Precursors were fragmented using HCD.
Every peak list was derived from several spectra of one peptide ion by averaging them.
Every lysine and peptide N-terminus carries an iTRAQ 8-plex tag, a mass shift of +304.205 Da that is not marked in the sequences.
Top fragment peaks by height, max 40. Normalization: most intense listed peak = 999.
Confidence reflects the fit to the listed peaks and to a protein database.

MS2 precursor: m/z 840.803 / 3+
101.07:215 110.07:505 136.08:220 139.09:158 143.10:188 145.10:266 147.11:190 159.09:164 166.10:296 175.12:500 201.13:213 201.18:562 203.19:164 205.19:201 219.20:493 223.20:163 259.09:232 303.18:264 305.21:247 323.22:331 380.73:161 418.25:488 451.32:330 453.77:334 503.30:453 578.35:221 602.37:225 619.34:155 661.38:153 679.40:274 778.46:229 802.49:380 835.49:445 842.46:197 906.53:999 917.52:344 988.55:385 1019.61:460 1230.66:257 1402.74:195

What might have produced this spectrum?
SSVTVGALVTANQADSLVTVQR (99%)

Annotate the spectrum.
175.12 y1, 303.18 y2, 503.30 y4, 602.37 y5, 802.49 y7, 917.52 y8, 988.55 y9, 1230.66 y11, 1402.74 y13, 578.35 b3, 679.40 b4, 778.46 b5, 835.49 b6, 906.53 b7, 1019.61 b8, 661.38 b4-H2O, 201.13 internal VT, 101.07 Imm-Q, 305.21 cleaved tag

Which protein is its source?
Multidrug resistance protein MdtE (mdtE, P37636), residues 183 to 204.